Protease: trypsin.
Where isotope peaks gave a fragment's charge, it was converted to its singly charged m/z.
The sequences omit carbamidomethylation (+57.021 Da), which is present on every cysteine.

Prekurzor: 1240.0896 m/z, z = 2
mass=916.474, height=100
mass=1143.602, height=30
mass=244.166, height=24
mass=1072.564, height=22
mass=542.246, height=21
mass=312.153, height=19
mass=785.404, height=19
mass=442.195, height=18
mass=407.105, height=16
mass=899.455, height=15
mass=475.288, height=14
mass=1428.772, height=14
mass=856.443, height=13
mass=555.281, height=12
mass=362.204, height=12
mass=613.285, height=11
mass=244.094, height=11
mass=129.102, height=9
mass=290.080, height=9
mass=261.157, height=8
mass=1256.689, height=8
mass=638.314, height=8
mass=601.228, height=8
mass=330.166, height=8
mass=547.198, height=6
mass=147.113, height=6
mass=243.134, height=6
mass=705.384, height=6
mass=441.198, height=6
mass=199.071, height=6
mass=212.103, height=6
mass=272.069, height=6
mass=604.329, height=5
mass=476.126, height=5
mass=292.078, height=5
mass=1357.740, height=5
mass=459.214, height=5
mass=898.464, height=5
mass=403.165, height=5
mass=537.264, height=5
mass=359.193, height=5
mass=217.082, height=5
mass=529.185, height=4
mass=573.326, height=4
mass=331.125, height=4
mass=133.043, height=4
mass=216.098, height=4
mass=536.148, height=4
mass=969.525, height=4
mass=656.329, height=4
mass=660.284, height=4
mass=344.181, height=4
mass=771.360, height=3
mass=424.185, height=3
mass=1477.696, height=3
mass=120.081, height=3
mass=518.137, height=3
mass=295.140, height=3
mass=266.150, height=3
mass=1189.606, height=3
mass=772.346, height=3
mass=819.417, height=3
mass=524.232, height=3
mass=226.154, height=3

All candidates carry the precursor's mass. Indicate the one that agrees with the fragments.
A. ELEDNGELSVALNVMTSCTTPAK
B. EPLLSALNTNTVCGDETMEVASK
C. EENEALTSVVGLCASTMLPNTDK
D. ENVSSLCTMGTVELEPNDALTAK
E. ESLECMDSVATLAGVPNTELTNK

E, i.e. ESLECMDSVATLAGVPNTELTNK. b and y ion matches: 2 for A, 1 for B, 1 for C, 2 for D and 16 for E.

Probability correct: 99%
Fragment ions: [(129.102, "y1-H2O"), (133.043, "imm(C(cam))"), (147.113, "y1"), (199.071, "b2-H2O"), (212.103, "internal PN"), (216.098, "internal NT"), (217.082, "b2"), (243.134, "internal LE"), (261.157, "y2"), (272.069, "internal EC-H2O"), (290.080, "internal EC"), (292.078, "internal CM"), (312.153, "b3-H2O"), (330.166, "b3"), (344.181, "internal TEL"), (359.193, "internal SVAT"), (362.204, "y3"), (403.165, "internal LEC"), (407.105, "internal CMD"), (441.198, "b4-H2O"), (442.195, "internal PNTE"), (459.214, "b4"), (475.288, "y4"), (536.148, "internal ECMD"), (555.281, "internal PNTEL"), (601.228, "b5-H2O"), (604.329, "y5"), (656.329, "internal PNTELT"), (705.384, "y6"), (819.417, "y7"), (856.443, "y17-H2O^2"), (898.464, "y8-H2O"), (899.455, "y8-NH3"), (916.474, "y8"), (1072.564, "y10"), (1143.602, "y11"), (1256.689, "y12"), (1357.740, "y13"), (1428.772, "y14")]